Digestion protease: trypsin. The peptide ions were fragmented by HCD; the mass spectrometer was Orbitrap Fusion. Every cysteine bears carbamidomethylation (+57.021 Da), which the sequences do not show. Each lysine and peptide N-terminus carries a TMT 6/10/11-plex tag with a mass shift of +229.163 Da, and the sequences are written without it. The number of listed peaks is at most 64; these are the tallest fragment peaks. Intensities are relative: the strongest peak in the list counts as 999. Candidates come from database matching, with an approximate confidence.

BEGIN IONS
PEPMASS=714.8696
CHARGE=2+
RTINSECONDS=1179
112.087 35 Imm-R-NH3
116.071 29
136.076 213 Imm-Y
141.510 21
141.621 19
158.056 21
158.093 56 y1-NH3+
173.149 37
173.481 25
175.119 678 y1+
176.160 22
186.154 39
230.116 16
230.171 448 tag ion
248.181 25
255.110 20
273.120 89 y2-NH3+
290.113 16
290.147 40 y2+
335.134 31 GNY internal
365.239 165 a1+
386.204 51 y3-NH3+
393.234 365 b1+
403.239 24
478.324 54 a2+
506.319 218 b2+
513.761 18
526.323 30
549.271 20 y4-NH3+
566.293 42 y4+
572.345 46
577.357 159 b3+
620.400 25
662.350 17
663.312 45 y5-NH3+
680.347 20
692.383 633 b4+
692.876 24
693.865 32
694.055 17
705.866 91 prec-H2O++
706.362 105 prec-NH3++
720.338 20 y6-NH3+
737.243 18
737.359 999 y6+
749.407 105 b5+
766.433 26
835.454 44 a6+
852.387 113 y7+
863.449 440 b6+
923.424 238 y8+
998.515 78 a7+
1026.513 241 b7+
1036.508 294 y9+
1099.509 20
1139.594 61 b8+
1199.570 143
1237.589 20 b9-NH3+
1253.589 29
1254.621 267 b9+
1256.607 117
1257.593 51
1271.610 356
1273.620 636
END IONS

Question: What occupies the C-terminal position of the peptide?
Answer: Arginine, symbol R.

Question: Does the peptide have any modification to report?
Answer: No, there is none to report.

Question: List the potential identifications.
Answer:
* YLADGNYLDR	near certain

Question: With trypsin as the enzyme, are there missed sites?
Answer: The peptide contains none.

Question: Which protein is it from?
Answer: Polycystin cation channel PKD1/PKD2 domain-containing protein (CHLRE_13g569550v5, A0A2K3CZJ6), residues 2974 to 2983.

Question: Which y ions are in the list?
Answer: y1, y2, y4, y6, y7, y8 and y9.